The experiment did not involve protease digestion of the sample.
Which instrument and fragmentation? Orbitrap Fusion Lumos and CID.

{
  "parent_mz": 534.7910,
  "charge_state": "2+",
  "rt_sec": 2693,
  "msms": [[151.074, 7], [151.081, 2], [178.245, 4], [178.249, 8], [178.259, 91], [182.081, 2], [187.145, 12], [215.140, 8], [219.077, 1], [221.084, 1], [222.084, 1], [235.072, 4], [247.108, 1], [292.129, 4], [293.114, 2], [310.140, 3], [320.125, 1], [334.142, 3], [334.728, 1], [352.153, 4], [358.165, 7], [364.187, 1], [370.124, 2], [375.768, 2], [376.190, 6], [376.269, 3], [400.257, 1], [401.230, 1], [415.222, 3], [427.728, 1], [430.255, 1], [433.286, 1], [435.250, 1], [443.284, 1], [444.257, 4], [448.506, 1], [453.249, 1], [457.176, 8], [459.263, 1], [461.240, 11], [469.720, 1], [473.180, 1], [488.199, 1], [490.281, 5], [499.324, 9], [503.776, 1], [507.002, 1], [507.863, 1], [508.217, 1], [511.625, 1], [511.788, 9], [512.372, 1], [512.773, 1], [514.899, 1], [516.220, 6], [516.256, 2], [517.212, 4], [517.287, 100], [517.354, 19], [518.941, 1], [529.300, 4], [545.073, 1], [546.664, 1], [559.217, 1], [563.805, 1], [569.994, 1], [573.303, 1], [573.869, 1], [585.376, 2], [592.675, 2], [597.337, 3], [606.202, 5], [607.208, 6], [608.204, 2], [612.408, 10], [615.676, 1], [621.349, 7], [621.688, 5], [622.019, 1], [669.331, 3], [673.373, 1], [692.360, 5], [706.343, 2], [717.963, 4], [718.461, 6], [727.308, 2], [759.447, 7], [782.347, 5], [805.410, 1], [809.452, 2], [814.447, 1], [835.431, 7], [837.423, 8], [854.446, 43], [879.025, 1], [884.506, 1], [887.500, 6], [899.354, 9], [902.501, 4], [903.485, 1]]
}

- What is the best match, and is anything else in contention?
  TIGKVLM[Oxidation]QY (confidence 99%)

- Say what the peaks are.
  - 182.081: y1
- 310.140: y2
- 457.176: y3
- 669.331: y5
- 854.446: y7
- 427.728: y7^2+
- 215.140: b2
- 400.257: b4
- 499.324: b5
- 612.408: b6
- 759.447: b7
- 887.500: b8
- 444.257: b8^2+
- 292.129: y2-18
- 293.114: y2-17
- 837.423: y7-17
- 435.250: b8-18^2+
- 187.145: a2

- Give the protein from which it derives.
  Protein unc-13 homolog B (UNC13B, O14795), residues 1144 to 1152.

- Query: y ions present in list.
  y1, y2, y3, y5 and y7.

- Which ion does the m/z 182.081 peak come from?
  m/z 182.081, ion y1, the last residue (Y), charge 1+.

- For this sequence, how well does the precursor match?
  m/z calculated: 534.7915. Resulting error: -1.0 ppm.